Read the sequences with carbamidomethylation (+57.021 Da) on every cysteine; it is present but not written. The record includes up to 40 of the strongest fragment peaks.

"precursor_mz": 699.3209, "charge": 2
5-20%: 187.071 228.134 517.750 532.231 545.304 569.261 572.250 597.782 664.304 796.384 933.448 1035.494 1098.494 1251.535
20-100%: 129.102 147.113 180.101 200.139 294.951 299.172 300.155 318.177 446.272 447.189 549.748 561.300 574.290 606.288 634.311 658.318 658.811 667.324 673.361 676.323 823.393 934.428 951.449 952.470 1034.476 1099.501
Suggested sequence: ADLM(ox)QFDDKGNK (confidence 99%)
Modifications: oxidation on M4
Intensity explained: 70%
Cleavages seen: 9 of 11
Organism: Homo sapiens
Residues the ladder does not order: A1-D2, G10-N11
Peaks accounted for: 129.102 y1-H2O, 147.113 y1, 187.071 b2, 300.155 b3, 318.177 y3, 446.272 y4, 447.189 b4, 517.750 y9-CH4SO 2+, 532.231 b9-NH3 2+, 549.748 y9 2+, 561.300 y5, 574.290 y10-CH4SO 2+, 597.782 y10-NH3 2+, 606.288 y10 2+, 658.318 y6-H2O, 667.324 p-CH4SO 2+, 676.323 y6, 823.393 y7, 933.448 y8-H2O, 934.428 y8-NH3, 951.449 y8, 1098.494 y9, 1251.535 b11

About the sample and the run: Derived from Homo sapiens. Fragmentation type: HCD.